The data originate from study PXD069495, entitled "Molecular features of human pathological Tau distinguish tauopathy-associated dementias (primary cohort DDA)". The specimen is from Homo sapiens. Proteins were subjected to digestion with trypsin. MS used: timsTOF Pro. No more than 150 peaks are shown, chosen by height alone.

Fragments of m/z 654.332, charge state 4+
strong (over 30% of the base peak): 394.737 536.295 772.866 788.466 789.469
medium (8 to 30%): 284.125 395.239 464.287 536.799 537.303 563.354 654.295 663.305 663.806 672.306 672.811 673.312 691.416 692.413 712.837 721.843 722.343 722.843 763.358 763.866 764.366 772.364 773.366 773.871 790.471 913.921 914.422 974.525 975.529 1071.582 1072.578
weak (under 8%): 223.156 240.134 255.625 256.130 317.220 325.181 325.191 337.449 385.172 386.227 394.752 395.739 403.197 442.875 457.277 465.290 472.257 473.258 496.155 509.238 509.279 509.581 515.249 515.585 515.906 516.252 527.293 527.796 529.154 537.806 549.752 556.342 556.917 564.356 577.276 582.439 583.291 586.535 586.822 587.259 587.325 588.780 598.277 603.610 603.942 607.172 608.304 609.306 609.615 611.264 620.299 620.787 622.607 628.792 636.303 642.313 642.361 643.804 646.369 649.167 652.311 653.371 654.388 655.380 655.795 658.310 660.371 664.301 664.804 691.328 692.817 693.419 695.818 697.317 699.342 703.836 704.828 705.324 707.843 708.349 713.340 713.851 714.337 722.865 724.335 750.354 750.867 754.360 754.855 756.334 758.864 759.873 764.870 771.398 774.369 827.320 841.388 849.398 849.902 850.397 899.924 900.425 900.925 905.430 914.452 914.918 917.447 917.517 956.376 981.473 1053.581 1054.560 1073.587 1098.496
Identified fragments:
ion	m/z
b2-H2O	240.134
internal TPG	256.130
internal PGE	284.125
y3	317.220
internal TPGE	385.172
y7-NH3^2+	386.227
y7^2+	394.737
y7^2+ 13C	395.239
y7^2+ 13C2	395.739
y4	464.287
y4 13C	465.290
internal PQVF	472.257
internal PGEPQ	509.238
b13^3+	515.249
b13^3+ 13C	515.585
y10-H2O^2+	527.293
y10-H2O^2+ 13C	527.796
y10^2+	536.295
y10^2+ 13C	536.799
y10^2+ 13C2	537.303
y10^2+ 13C3	537.806
y5	563.354
y5 13C	564.356
y11^2+	586.822
y11^2+ 13C	587.325
internal PGEPQV	608.304
internal PGEPQV 13C	609.306
b16^3+	609.615
b10^2+	628.792
internal PQVFLG	642.361
b11-H2O^2+	663.305
b11-H2O^2+ 13C	663.806
b11^2+	672.306
b11^2+ 13C	672.811
b11^2+ 13C2	673.312
y6	691.416
y6 13C	692.413
y6 13C2	693.419
b12-H2O^2+	712.837
b12-H2O^2+ 13C	713.340
b12^2+	721.843
b12^2+ 13C	722.343
b12^2+ 13C2	722.843
b13-H2O^2+	763.358
b13-H2O^2+ 13C	763.866
b13-H2O^2+ 13C2	764.366
b13-H2O^2+ 13C3	764.870
b13^2+	772.364
b13^2+ 13C	772.866
b13^2+ 13C2	773.366
b13^2+ 13C3	773.871
y7	788.466
y7 13C	789.469
y7 13C2	790.471
b15^2+	849.398
b15^2+ 13C	849.902
b15^2+ 13C2	850.397
b16^2+	913.921
b16^2+ 13C	914.422
b16^2+ 13C2	914.918
y8	917.517
y9	974.525
y9 13C	975.529
b8	981.473
y10-H2O	1053.581
y10-NH3	1054.560
y10	1071.582
y10 13C	1072.578
y10 13C2	1073.587
Interpretation: EKIEGC[Propionamide]HIC[Propionamide]TSVTPGEPQVFLGK
Match probability: 99%
Elemental formula: C114H184N30O36S2
Monoisotopic mass: 2613.2931 Da
Explained intensity: 78%
Protein's organism: Homo sapiens
Neutral mass: 2613.299 Da
Order not shown by the fragments: E1-I8, C9-T10, L21-K23